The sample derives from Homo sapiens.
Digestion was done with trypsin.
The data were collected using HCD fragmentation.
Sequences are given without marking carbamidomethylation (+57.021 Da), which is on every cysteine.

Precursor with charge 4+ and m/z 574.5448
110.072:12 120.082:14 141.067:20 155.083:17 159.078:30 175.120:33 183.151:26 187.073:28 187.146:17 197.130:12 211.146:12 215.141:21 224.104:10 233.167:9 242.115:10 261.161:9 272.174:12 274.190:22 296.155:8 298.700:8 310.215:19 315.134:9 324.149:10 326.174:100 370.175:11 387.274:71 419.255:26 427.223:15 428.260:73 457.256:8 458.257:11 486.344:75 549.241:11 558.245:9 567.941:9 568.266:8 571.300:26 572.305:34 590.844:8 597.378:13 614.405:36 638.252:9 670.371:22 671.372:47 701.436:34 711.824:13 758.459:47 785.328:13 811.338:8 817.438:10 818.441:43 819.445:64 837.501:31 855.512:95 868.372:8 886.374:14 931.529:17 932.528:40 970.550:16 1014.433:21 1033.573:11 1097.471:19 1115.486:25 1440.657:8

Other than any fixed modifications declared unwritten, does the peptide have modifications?
No.

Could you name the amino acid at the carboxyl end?
Arginine, written R.

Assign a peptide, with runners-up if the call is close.
GEQADHFTQTPLDPGSQVLVR (prob. 99%)

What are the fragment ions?
imm. H at 110.072, imm. F at 120.082, int. PG at 155.083, a2 at 159.078, y1 at 175.120, int. PL-CO at 183.151, b2 at 187.073, int. PL at 211.146, int. PGS-H2O at 224.104, int. PGS at 242.115, y2 at 274.190, b3 at 315.134, int. PLD at 326.174, int. PGSQ at 370.175, y3 at 387.274, y8-H2O^2 at 419.255, int. TPLD at 427.223, y8^2 at 428.260, y4 at 486.344, b10-H2O^2 at 549.241, b10^2 at 558.245, y11^2 at 590.844, y5-NH3 at 597.378, y5 at 614.405, b6 at 638.252, y6 at 701.436, b13-H2O^2 at 711.824, y7 at 758.459, b7 at 785.328, y8-H2O at 837.501, y8 at 855.512, b8-H2O at 868.372, b8 at 886.374, b9 at 1014.433, b10-H2O at 1097.471, b10 at 1115.486, b13 at 1440.657

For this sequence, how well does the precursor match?
By calculation the m/z is 574.5396, which means an error of +9.1 ppm.

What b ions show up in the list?
b2, b3, b6, b7, b8, b9, b10 and b13.